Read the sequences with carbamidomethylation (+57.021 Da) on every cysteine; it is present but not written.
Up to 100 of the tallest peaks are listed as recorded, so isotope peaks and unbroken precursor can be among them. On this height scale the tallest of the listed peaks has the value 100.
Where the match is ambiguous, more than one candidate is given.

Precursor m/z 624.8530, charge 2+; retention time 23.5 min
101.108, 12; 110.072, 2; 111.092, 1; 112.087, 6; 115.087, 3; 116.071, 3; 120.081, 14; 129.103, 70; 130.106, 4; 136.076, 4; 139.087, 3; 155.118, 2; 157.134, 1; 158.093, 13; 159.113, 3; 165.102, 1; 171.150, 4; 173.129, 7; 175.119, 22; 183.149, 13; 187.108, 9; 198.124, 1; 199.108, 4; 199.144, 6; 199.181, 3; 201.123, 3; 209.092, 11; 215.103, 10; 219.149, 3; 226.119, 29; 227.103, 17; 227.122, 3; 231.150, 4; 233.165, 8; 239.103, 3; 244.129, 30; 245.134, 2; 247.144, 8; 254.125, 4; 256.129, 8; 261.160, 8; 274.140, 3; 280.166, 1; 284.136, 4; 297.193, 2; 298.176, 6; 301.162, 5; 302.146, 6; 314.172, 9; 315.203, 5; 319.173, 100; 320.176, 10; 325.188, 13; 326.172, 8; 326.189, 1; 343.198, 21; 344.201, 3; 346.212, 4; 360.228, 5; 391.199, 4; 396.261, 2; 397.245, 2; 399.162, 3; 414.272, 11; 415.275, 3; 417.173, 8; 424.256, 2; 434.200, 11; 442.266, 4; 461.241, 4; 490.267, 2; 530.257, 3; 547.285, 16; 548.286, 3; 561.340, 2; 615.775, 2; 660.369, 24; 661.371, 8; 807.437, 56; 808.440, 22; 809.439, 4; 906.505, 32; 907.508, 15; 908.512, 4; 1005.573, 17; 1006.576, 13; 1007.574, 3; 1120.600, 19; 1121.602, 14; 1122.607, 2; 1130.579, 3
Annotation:
y1 +R: 175.119
y3 +GS: 319.173
y4 +D: 434.200
y5 +I: 547.285
y6 +L: 660.369
y7 +F: 807.437
y8 +V: 906.505
y9 +V: 1005.573
y10 +D: 1120.600
b2 +KD: 244.129
b3 +V: 343.198
b4 +V: 442.266
y1-NH3: 158.093
y3-H2O: 301.162
y3-NH3: 302.146
y4-NH3: 417.173
y5-NH3: 530.257
b2-H2O: 226.119
b2-NH3: 227.103
b3-H2O: 325.188
b3-NH3: 326.172
b4-H2O: 424.256
a1: 101.108
a3: 315.203
a4: 414.272
int(VV-CO): 171.150
int(DV-CO): 187.108
int(VV): 199.144
int(DV): 215.103
int(VF-CO): 219.149
int(FL-CO): 233.165
int(VF): 247.144
int(FL): 261.160
int(DVV): 314.172
int(VVF): 346.212
int(VFL): 360.228
int(DVVF): 461.241
immonium R-NH3: 112.087
immonium F: 120.081
b2-H2O isotope: 227.122
b2 isotope: 245.134
y3 isotope: 320.176
b3-H2O isotope: 326.189
b3 isotope: 344.201
a4 isotope: 415.275
y5 isotope: 548.286
y6 isotope: 661.371
y7 isotope: 808.440
y7 2nd isotope: 809.439
y8 isotope: 907.508
y8 2nd isotope: 908.512
y9 isotope: 1006.576
y9 2nd isotope: 1007.574
y10 isotope: 1121.602
y10 2nd isotope: 1122.607
Matches:
  KDVVFLIDGSR, confident
Mods: none
Chemical formula: C56H93N15O17
Error: +3.2 ppm
Backbone bonds with an ion: 9 of 10
Protein match: Collagen alpha-3(VI) chain (Col6a3, E9PWQ3)
Location: 1229-1239
Neutral mass: 1247.691 Da
Order not shown by the fragments: G9-S10

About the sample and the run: Sample species: Mus musculus. Recorded for this sample: material: plantaris tendon; genotype: wild type; treatment: mechanical overload; time: 14 days overload; extract: 4 M guanidine-HCl soluble fraction. Protease: trypsin. The data come from Q Exactive.